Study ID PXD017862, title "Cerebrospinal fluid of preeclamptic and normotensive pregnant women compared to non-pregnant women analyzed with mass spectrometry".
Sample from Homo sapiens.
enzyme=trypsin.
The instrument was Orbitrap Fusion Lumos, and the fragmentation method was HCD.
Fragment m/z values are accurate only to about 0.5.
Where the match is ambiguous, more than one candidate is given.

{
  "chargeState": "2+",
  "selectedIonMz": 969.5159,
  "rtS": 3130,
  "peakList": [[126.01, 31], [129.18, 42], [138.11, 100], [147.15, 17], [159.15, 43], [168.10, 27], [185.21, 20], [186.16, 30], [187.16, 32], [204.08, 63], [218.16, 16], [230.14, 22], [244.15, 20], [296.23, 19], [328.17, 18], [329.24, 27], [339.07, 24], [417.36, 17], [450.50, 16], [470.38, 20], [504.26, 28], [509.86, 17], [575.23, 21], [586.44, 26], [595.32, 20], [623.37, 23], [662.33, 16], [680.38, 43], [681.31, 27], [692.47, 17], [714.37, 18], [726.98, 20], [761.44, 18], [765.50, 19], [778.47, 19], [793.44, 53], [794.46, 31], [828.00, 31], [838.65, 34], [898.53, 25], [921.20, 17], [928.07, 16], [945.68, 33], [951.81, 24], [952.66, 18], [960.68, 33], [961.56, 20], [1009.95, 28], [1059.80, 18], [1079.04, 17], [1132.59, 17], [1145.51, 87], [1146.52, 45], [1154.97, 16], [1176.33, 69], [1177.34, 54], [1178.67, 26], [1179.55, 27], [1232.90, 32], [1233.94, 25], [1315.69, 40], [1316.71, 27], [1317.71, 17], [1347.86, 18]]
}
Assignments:
147.15: y(1)+ +K
218.16: y(2)+ +A
417.36: y(4)+ +AQ
504.26: y(5)+ +S
575.23: y(6)+ +A
761.44: y(7)+ +W
945.68: y(9)+ +LA
1145.51: y(11)+ +PC
1315.69: y(13)+ +GL
726.98: y(14)++ +H
828.00: y(16)++ +TT
185.21: b(2)+ +LA
623.37: b(6)+
680.38: b(7)+ +G
793.44: b(8)+ +L
129.18: y(1)-H2O+
328.17: y(3)-H2O+
329.24: y(3)-NH3+
168.10: b(2)-NH3+
662.33: b(7)-H2O+
595.32: a(6)+
765.50: a(8)+
960.68: p-H2O++
159.15: immonium W
794.46: b(8)+ isotope
1146.52: y(11)+ isotope
1316.71: y(13)+ isotope
Ranked matches:
1) LAVTTHGLPCLAWASAQAK (prob. 0.99)
Modifications: none; Mass error: -1.1 ppm; Bond coverage: 13 of 18; Protein's organism: Homo sapiens; Neutral mass: 1937.017 Da; Residues whose order the peaks leave open: L1-A2, P9-C10, L11-A12, A16-Q17